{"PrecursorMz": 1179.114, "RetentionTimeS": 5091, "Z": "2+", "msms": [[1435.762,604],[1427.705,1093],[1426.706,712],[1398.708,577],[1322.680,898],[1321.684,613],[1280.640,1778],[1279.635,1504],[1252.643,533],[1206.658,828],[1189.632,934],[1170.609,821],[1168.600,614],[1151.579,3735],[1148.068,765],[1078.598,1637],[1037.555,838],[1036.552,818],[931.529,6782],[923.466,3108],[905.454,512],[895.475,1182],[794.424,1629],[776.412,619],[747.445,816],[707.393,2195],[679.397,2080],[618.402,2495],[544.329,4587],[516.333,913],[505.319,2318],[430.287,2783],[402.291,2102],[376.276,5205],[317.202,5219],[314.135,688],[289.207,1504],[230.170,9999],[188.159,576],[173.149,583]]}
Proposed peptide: [TMT6plex]-SINYSELDQFPSELEK[TMT6plex] (99%)
PTMs: a TMT 6/10/11-plex tag on the N-terminus and a TMT 6/10/11-plex tag on K16 | Formula: C100[13C]8H167N21[15N]2O35 | Calculated monoisotopic mass: 2356.2204 Da | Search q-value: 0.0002 | Organism: Mus musculus
Fragment matches:
m/z 230.170: whole tag
m/z 289.207: a1
m/z 314.135: PSE internal
m/z 317.202: b1
m/z 376.276: y1
m/z 402.291: a2
m/z 430.287: b2
m/z 505.319: y2
m/z 516.333: a3
m/z 544.329: b3
m/z 618.402: y3
m/z 679.397: a4
m/z 707.393: b4
m/z 747.445: y4
m/z 776.412: b5-H2O
m/z 794.424: b5
m/z 895.475: a6
m/z 905.454: b6-H2O
m/z 923.466: b6
m/z 931.529: y6
m/z 1036.552: b7
m/z 1037.555: b7 iso1
m/z 1078.598: y7
m/z 1151.579: b8
m/z 1170.609: precursor-NH3 2+
m/z 1189.632: y8-NH3
m/z 1206.658: y8
m/z 1279.635: b9
m/z 1280.640: b9 iso1
m/z 1321.684: y9
m/z 1322.680: y9 iso1
m/z 1398.708: a10
m/z 1426.706: b10
m/z 1427.705: b10 iso1

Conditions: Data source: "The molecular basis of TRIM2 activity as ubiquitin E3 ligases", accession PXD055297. Organisms in this study: Homo sapiens and Mus musculus. Sample conditions: method: TMT isobaric labelling, high pH reversed-phase fractionation, nanoLC-MS/MS DDA; fraction: fraction 10. Proteins were digested with trypsin. The fragments were produced by HCD.